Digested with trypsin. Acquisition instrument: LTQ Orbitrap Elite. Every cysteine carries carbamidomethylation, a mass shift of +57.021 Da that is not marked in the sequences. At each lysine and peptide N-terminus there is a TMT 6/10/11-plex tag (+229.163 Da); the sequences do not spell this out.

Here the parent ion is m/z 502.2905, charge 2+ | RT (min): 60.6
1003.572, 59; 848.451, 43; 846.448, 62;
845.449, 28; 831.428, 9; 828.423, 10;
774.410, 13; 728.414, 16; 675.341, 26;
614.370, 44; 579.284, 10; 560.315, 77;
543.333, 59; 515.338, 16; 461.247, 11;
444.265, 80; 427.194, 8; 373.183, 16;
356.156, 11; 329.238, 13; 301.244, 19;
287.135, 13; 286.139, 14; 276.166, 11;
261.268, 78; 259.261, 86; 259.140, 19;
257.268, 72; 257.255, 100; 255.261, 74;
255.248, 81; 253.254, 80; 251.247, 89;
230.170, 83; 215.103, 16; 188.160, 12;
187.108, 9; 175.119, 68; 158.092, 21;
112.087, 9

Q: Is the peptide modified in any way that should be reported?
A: None.

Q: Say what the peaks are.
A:
- y1, 175.119
- y2, 276.166
- y4, 461.247
- y5, 560.315
- y6, 675.341
- b1, 329.238
- b2, 444.265
- b3, 543.333
- b4, 614.370
- b5, 728.414
- y1-NH3, 158.092
- y2-NH3, 259.140
- y3-NH3, 373.183
- a1, 301.244
- a3, 515.338
- prec, 1003.572
- int DVA, 286.139
- int ANT, 287.135
- imm. R-NH3, 112.087
- tag ion, 230.170

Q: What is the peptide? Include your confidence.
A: VDVANTR - 99%

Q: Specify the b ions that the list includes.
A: b1, b2, b3, b4 and b5.

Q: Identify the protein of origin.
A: Synaptosomal-associated protein (MGAL_10B074898, A0A8B6G932), residues 206 to 212.